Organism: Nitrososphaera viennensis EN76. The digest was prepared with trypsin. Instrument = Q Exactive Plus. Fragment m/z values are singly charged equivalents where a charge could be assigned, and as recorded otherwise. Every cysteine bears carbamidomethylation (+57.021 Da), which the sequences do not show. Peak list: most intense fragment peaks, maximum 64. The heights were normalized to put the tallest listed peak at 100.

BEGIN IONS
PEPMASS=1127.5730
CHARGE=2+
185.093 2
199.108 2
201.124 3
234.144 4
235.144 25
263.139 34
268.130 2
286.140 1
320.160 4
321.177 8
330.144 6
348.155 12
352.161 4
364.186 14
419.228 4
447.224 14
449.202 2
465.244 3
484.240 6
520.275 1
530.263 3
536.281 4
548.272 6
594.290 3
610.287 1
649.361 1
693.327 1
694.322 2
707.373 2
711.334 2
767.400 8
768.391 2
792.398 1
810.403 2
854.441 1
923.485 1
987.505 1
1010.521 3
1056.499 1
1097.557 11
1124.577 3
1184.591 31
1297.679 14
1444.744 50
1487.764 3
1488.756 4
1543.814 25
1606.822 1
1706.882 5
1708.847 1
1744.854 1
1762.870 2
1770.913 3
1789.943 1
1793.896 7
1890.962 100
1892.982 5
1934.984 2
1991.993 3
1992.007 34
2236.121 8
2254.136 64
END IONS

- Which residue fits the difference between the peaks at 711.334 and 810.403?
  Difference 99.069, in line with valine (V) (residue mass 99.068).

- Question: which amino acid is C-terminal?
  K = lysine.

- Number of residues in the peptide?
  Residue count: 20.

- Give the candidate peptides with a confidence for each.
  YVTPSYVFLSSSRPSVYSSK
Conf.: almost certain

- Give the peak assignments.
  234.144 = y(2)+; 321.177 = y(3)+; 484.240 = y(4)+; 767.400 = y(7)+; 923.485 = y(8)+; 1010.521 = y(9)+; 1097.557 = y(10)+; 1184.591 = y(11)+; 1297.679 = y(12)+; 1444.744 = y(13)+; 1543.814 = y(14)+; 1706.882 = y(15)+; 1793.896 = y(16)+; 1890.962 = y(17)+; 1992.007 = y(18)+; 263.139 = b(2)+; 364.186 = b(3)+; 548.272 = b(5)+; 711.334 = b(6)+; 810.403 = b(7)+; 1487.764 = b(13)+; 1770.913 = b(16)+; 987.505 = y(18)-H2O++; 530.263 = b(5)-H2O+; 693.327 = b(6)-H2O+; 792.398 = b(7)-H2O+; 235.144 = a(2)+; 520.275 = a(5)+; 2254.136 = precursor+; 185.093 = internal PS; 199.108 = internal TP; 201.124 = internal VT; 268.130 = internal TPS-H2O; 286.140 = internal TPS; 330.144 = internal PSY-H2O; 348.155 = internal PSY; 447.224 = internal PSYV; 449.202 = internal TPSY; 594.290 = internal PSYVF; 707.373 = internal PSYVFL; 1488.756 = b(13)+ isotope

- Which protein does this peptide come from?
  Putative chlorite dismutase (NVIE_029620, A0A060HQ41), residues 109 to 128.

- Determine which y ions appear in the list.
  y2, y3, y4, y7, y8, y9, y10, y11, y12, y13, y14, y15, y16, y17 and y18.

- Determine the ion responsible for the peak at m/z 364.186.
  m/z 364.186 corresponds to b(3)+, i.e. the first 3 residues (YVT), charge 1+.

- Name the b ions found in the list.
  b2, b3, b5, b6, b7, b13 and b16.